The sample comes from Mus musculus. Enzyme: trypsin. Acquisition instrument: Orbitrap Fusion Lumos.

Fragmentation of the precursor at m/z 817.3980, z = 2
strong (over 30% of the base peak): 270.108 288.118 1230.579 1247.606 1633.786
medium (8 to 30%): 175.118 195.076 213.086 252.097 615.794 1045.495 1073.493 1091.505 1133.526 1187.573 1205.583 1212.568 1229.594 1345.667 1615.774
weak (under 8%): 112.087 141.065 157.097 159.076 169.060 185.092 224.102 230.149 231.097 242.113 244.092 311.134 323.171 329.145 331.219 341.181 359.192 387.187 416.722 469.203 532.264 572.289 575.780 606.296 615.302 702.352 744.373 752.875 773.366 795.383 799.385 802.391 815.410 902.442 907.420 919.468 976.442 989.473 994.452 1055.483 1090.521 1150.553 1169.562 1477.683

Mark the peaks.
175.118  y1 +R
331.219  y2 +R
416.722  y8^2+
919.468  y9 +S
532.264  y11^2+ +GS
1150.553  y12 +S
575.780  y12^2+
1247.606  y13 +P
702.352  y15^2+ +GV
752.875  y16^2+ +T
231.097  b2 +(ac)-ST
288.118  b3 +G
387.187  b4 +V
572.289  y5-NH3
744.373  y7-NH3
815.410  y8-NH3
902.442  y9-NH3
989.473  y10-NH3
1133.526  y12-NH3
1229.594  y13-H2O
1230.579  y13-NH3
615.302  y13-H2O^2+
615.794  y13-NH3^2+
213.086  b2-H2O
270.108  b3-H2O
359.192  a4
1633.786  precursor
141.065  int TG-H2O
157.097  int GV
159.076  int TG
185.092  int PS
224.102  int PSG-H2O
242.113  int PSG
329.145  int PSGS
341.181  int GVPS
112.087  imm R-NH3

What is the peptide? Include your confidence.
(ac)-STGVPSGSSAATGSNRR
Conf.: firm

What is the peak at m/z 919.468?
The ion at m/z 919.468 is y9, corresponding to the last 9 residues (SAATGSNRR), charge 1+.

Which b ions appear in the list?
b2, b3 and b4.